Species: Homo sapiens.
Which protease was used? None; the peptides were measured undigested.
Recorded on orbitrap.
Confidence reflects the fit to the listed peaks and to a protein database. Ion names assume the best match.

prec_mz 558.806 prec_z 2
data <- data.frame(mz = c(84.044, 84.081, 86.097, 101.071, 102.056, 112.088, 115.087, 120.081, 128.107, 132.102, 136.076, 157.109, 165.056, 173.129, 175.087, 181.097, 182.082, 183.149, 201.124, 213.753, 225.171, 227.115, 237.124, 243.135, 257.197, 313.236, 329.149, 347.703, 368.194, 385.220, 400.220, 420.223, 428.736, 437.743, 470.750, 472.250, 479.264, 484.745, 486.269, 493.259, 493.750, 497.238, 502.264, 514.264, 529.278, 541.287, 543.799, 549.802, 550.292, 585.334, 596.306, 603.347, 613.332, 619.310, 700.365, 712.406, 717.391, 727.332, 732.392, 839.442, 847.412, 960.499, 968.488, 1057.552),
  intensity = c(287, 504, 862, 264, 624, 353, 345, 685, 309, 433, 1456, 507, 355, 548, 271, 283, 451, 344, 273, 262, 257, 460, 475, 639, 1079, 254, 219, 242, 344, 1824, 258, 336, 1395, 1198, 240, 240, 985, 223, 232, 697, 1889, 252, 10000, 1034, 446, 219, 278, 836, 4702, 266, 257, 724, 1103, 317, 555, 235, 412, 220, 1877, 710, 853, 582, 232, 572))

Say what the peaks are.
{"y1 +L": 132.10, "y5": 603.35, "y6 +E": 732.39, "y7 +D": 847.41, "y8 +L": 960.50, "b3 +RLD": 385.22, "b4 +E": 514.26, "b5 +V": 613.33, "b6 +S": 700.37, "b7++ +R": 428.74, "b8++ +E": 493.26, "y2-H2O": 243.14, "y3-NH3": 400.22, "y4-H2O": 486.27, "y5-H2O": 585.33, "b3-NH3": 368.19, "b4-NH3": 497.24, "b5-NH3": 596.31, "b7-NH3": 839.44, "b7-NH3++": 420.22, "b8-NH3": 968.49, "b8-NH3++": 484.75, "precursor-H2O++": 549.80, "precursor-NH3++": 550.29, "int. EVSR": 472.25, "E-H2O immonium": 84.04, "L/I immonium": 86.10, "E immonium": 102.06, "R-NH3 immonium": 112.09}

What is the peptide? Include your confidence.
- RLDEVSREL (prob. 0.99)

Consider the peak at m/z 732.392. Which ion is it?
m/z 732.392 is assigned as y6, that is, the last 6 residues (EVSREL), charge 1+.

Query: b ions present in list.
b3, b4, b5, b6, b7 and b8.

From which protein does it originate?
Ribosome-binding protein 1 (RRBP1, Q9P2E9), residues 883 to 891.